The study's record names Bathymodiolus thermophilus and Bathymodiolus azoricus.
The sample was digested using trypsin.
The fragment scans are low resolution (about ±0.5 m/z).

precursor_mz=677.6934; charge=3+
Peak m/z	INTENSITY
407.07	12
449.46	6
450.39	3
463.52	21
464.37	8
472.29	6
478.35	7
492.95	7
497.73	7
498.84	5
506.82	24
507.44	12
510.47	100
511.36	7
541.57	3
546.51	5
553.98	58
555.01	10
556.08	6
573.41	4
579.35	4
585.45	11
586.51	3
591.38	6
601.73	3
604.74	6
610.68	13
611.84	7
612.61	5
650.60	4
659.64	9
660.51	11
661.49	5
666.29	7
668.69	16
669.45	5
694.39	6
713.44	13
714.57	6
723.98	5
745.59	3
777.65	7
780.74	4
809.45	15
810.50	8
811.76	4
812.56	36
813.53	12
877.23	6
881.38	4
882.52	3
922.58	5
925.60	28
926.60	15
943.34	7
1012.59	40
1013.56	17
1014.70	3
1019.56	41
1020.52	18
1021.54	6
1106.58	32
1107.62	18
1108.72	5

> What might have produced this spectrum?
KDDIIQVISPIDDTPAYK
Confidence: 99%

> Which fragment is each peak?
407.07 -> b7²⁺ | 463.52 -> b8²⁺ | 472.29 -> b4 | 478.35 -> y4 | 506.82 -> b9²⁺ | 510.47 -> y9²⁺ | 553.98 -> y10²⁺ | 579.35 -> y5 | 585.45 -> b5 | 586.51 -> b5 isotope | 610.68 -> y11²⁺ | 694.39 -> y6 | 713.44 -> b6 | 714.57 -> b6 isotope | 723.98 -> y13²⁺ | 777.65 -> b14²⁺ | 809.45 -> y7 | 810.50 -> y7 isotope | 812.56 -> b7 | 813.53 -> b7 isotope | 922.58 -> y8 | 925.60 -> b8 | 926.60 -> b8 isotope | 1012.59 -> b9 | 1013.56 -> b9 isotope | 1019.56 -> y9 | 1020.52 -> y9 isotope | 1106.58 -> y10 | 1107.62 -> y10 isotope